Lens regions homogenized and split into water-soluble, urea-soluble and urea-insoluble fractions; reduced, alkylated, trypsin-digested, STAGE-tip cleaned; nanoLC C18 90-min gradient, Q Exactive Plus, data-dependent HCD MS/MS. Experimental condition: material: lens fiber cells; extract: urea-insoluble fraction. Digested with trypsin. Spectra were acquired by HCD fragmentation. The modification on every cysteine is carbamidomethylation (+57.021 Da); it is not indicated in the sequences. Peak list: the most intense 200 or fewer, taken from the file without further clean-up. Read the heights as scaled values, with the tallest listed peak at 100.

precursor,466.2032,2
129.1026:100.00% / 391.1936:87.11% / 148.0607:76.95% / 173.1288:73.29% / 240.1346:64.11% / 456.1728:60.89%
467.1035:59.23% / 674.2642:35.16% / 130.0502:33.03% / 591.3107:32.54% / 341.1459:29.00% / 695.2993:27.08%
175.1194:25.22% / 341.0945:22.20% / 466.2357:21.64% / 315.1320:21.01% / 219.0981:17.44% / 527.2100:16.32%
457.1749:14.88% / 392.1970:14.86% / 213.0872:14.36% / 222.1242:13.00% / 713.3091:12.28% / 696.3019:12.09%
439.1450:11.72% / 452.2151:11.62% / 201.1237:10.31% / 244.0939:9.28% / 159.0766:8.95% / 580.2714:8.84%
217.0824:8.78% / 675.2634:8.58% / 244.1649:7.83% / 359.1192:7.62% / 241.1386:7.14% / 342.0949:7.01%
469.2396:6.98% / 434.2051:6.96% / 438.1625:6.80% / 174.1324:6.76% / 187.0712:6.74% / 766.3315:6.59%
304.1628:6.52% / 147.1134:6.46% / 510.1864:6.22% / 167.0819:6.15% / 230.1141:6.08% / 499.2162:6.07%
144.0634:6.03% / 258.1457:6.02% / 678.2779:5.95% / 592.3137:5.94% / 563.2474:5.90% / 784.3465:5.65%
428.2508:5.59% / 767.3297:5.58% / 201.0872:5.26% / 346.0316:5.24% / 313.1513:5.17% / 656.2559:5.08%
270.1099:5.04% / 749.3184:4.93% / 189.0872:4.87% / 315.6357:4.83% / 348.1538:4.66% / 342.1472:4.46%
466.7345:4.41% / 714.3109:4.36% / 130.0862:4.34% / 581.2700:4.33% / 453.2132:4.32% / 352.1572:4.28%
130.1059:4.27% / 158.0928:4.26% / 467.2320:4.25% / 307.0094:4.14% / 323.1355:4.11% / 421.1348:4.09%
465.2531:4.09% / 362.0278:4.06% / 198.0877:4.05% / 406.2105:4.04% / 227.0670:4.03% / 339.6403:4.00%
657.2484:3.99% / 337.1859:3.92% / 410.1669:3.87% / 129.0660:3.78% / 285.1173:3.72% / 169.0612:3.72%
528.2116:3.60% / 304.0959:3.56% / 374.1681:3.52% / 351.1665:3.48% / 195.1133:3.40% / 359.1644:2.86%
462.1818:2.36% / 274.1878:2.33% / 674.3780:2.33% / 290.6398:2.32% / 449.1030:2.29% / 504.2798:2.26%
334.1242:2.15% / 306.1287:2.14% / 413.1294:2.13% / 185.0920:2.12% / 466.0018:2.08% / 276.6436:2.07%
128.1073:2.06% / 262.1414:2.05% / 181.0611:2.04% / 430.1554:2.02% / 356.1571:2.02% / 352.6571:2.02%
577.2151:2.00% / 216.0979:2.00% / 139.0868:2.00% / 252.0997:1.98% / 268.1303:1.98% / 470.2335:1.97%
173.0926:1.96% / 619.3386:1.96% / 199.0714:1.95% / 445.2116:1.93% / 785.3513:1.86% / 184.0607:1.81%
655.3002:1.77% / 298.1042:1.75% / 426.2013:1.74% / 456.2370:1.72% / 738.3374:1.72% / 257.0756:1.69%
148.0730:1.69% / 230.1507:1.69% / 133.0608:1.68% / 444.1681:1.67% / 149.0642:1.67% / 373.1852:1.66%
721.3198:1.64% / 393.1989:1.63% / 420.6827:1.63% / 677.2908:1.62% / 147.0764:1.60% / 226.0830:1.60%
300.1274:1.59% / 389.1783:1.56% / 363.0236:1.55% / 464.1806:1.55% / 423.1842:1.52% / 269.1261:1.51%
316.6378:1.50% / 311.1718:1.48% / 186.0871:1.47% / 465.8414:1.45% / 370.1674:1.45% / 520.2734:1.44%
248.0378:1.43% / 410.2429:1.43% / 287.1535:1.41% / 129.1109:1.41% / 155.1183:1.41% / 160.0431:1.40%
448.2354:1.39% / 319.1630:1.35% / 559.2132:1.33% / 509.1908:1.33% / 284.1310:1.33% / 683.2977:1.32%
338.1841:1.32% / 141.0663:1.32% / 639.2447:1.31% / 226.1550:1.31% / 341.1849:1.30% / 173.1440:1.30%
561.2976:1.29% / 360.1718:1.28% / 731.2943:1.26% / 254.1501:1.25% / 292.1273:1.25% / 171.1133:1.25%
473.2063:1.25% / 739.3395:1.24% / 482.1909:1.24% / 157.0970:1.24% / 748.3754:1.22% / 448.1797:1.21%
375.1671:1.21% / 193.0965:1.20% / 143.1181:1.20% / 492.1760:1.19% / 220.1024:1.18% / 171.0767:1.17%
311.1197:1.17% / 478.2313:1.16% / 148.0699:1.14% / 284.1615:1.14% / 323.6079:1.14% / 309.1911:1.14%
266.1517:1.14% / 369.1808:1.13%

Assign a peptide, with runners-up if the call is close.
EKPDQDAE (very high)

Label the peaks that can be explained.
148.0607 is y1+, 219.0981 is y2+, 334.1242 is y3+, 462.1818 is y4+, 577.2151 is y5+, 674.2642 is y6+, 258.1457 is b2+, 470.2335 is b4+, 713.3091 is b6+, 784.3465 is b7+, 130.0502 is y1-H2O+, 201.0872 is y2-H2O+, 444.1681 is y4-H2O+, 656.2559 is y6-H2O+, 657.2484 is y6-NH3+, 240.1346 is b2-H2O+, 337.1859 is b3-H2O+, 452.2151 is b4-H2O+, 580.2714 is b5-H2O+, 290.6398 is b5-H2O++, 695.2993 is b6-H2O+, 348.1538 is b6-H2O++, 766.3315 is b7-H2O+, 230.1507 is a2+, 315.1320 is int(QDA), 341.1459 is int(PDQ), 341.1849 is int(KPD), 359.1192 is int(DQD), 430.1554 is int(DQDA), 456.1728 is int(PDQD), 469.2396 is int(KPDQ), 527.2100 is int(PDQDA), 149.0642 is y1+ isotope, 220.1024 is y2+ isotope, 241.1386 is b2-H2O+ isotope, 342.1472 is int(PDQ) isotope, 457.1749 is int(PDQD) isotope, 528.2116 is int(PDQDA) isotope, 581.2700 is b5-H2O+ isotope, 675.2634 is y6+ isotope, 696.3019 is b6-H2O+ isotope, 714.3109 is b6+ isotope, 767.3297 is b7-H2O+ isotope, 785.3513 is b7+ isotope

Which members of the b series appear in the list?
b2, b4, b6 and b7.

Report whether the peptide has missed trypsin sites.
Count: 0.

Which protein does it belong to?
Brain acid soluble protein 1 (BASP1, P80723), residues 56 to 63.